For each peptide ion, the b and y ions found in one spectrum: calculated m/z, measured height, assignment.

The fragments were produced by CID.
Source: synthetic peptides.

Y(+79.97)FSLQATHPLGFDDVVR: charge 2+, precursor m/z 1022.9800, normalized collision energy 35
373.256 43 y3+
391.105 17 b2+
460.745 11 y8++
478.137 14 b3+
488.283 70 y4+
509.272 10 y9++
514.716 1 b8++
563.242 1 b9++
577.801 2 y10++
591.221 8 b4+
603.310 21 y5+
619.784 8 b10++
628.325 2 y11++
648.295 5 b11++
663.844 12 y12++
719.280 49 b5+
721.829 7 b12++
727.873 11 y13++
750.378 17 y6+
779.342 4 b13++
784.415 37 y14++
790.317 19 b6+
807.400 86 y7+
827.931 23 y15++
836.856 2 b14++
891.365 13 b7+
901.465 19 y16++
920.484 34 y8+
1017.536 100 y9+
1028.424 10 b8+
1125.476 10 b9+
1154.595 85 y10+
1238.561 44 b10+
1255.643 64 y11+
1295.582 12 b11+
1326.680 70 y12+
1442.650 19 b12+
1454.739 10 y13+
1557.677 30 b13+
1567.823 2 y14+
1654.855 4 y15+
1672.704 22 b14+
1771.773 3 b15+
1870.841 16 b16+

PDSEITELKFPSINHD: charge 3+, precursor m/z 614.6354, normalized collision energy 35
213.087 14 b2+
271.104 6 y2+
300.119 4 b3+
341.661 17 y6++
385.147 6 y3+
415.196 20 y7++
429.162 14 b4+
479.243 10 y8++
498.231 7 y4+
507.261 2 b9++
535.785 49 y9++
542.246 17 b5+
580.795 32 b10++
585.263 14 y5+
600.306 10 y10++
629.322 2 b11++
643.293 11 b6+
650.830 20 y11++
672.838 5 b12++
682.315 100 y6+
707.372 24 y12++
771.894 3 y13++
772.336 29 b7+
786.401 9 b14++
815.410 52 y14++
829.384 58 y7+
872.923 64 y15++
885.420 24 b8+
957.479 10 y8+
1013.515 14 b9+
1070.563 3 y9+
1160.583 4 b10+
1199.605 1 y10+

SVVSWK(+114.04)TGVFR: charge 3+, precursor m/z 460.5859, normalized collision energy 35
187.108 17 b2+
286.176 4 b3+
290.166 3 y5++
322.187 4 y2+
373.208 1 b4+
401.216 6 b6++
411.235 4 y6++
421.256 2 y3+
451.740 5 b7++
478.277 9 y4+
480.251 1 b8++
504.275 4 y7++
529.785 2 b9++
547.791 21 y8++
559.287 2 b5+
579.325 9 y5+
597.325 100 y9++

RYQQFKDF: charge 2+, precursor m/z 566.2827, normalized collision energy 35
281.113 6 y2+
320.172 2 b2+
409.208 7 y3+
426.230 2 b6++
448.230 9 b3+
483.743 100 b7++
556.277 4 y4+
576.289 15 b4+
684.335 1 y5+
723.357 41 b5+
851.452 17 b6+

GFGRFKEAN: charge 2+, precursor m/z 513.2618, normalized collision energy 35
204.098 6 y2+
205.097 6 b2+
333.140 3 y3+
347.195 10 b6++
382.706 13 y6++
411.217 5 y7++
411.716 32 b7++
418.220 15 b4+
447.235 100 b8++
461.235 8 y4+
484.751 16 y8++
565.288 8 b5+
608.304 6 y5+
693.383 39 b6+
764.405 3 y6+
821.426 11 y7+
822.426 24 b7+
893.463 10 b8+

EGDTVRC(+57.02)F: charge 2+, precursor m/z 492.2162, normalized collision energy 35
166.086 13 y1+
187.071 1 b2+
302.098 1 b3+
326.117 12 y2+
341.671 3 y5++
399.184 3 y6++
403.146 2 b4+
409.677 26 b7++
427.695 4 y7++
482.218 100 y3+
502.214 1 b5+
581.286 14 y4+
658.315 3 b6+
682.334 5 y5+
797.361 1 y6+
818.346 17 b7+

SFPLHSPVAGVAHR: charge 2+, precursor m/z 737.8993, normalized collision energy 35
312.178 1 y2+
332.160 2 b3+
383.215 3 y3+
515.781 17 y10++
539.305 4 y5+
572.323 2 y11++
582.303 10 b5+
610.342 4 y6+
620.849 100 y12++
650.844 8 b13++
669.336 15 b6+
694.383 2 y13++
709.410 3 y7+
806.463 49 y8+
865.457 2 b8+
893.495 46 y9+
936.494 2 b9+
1030.554 16 y10+
1092.584 3 b11+
1143.638 3 y11+
1163.621 1 b12+
1240.691 2 y12+
1300.680 3 b13+